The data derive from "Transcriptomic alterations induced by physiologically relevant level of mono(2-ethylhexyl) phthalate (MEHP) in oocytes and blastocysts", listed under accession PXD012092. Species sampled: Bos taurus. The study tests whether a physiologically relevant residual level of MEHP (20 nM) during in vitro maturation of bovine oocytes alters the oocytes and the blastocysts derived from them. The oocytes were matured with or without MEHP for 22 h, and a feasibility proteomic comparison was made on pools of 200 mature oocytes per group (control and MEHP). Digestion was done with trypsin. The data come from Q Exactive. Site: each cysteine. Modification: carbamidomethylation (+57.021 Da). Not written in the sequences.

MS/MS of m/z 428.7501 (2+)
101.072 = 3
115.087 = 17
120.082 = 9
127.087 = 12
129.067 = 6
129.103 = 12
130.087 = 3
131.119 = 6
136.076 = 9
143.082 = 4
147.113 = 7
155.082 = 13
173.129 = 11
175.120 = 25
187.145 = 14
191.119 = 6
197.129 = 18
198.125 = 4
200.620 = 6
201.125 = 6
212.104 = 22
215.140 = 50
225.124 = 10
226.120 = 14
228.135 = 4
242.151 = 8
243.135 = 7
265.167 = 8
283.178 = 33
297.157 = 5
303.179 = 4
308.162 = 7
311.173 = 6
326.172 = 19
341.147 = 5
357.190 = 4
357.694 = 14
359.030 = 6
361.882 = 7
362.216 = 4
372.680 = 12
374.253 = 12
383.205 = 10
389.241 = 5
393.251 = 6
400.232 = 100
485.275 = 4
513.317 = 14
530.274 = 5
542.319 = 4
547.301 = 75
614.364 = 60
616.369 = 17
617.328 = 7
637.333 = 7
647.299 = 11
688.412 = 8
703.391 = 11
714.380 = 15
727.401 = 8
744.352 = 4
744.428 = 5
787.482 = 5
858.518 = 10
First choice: EITLPQR [99%]
Modifications: none | Elemental formula: C37H65N11O12 | Calculated monoisotopic mass: 855.4814 Da | Precursor error: +4.9 ppm | Explained intensity: 36% | Bond coverage: 5 of 6 | From protein: Beta-glucuronidase (GUSB, A3KMY8) | Species: Bos taurus | Stretches of unproven order: E1-I2
Peak assignments:
* 400.232 = y3
* 614.364 = y5
* 215.140 = a2
* 175.120 = y1
* 326.172 = b3-H2O
* 513.317 = y4
* 383.205 = y3-NH3
* 225.124 = b2-H2O
* 243.135 = b2
* 303.179 = y2
* 101.072 = Q immonium